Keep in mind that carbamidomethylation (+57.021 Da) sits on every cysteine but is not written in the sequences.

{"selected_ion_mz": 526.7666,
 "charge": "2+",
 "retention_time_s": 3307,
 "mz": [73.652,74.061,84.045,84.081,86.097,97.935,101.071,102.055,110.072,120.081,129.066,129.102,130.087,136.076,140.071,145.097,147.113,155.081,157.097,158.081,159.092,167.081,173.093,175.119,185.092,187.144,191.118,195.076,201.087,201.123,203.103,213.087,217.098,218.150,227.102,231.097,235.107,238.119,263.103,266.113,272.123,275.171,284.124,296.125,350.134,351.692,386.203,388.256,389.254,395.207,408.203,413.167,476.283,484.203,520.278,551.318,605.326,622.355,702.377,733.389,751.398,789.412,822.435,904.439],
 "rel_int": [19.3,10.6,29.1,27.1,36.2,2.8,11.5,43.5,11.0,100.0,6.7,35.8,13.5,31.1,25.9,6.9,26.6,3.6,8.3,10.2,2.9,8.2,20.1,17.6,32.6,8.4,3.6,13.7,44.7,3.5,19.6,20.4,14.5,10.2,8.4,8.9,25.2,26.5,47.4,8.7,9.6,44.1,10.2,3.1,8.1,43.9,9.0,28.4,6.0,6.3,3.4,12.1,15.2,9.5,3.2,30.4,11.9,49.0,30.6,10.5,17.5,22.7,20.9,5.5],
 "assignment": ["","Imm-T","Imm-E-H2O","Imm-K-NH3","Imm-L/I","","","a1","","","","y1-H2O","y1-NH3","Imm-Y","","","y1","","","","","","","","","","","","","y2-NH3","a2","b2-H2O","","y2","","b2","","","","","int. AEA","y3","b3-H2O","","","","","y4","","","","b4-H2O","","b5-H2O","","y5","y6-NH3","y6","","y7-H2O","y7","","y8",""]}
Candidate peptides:
1. ETAEAYLGAK (confident)
Modifications: none
Chemical formula: C46H73N11O17
Precursor mass error: +0.1 ppm
Explained intensity: 47%
Bond coverage: 8 of 9
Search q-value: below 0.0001
From protein: Uncharacterized protein (NEMVEDRAFT_v1g189485, A7SG65)
Protein positions: 129-138
Species: Nematostella vectensis
Neutral mass: 1051.519 Da
Residues whose order the peaks leave open: E1-T2

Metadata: Sampled organism(s): Nematostella vectensis. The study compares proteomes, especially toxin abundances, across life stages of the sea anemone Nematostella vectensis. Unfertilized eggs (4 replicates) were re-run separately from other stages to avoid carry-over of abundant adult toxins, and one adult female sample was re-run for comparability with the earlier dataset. The digesting enzyme was trypsin. Acquired on Q Exactive with HCD.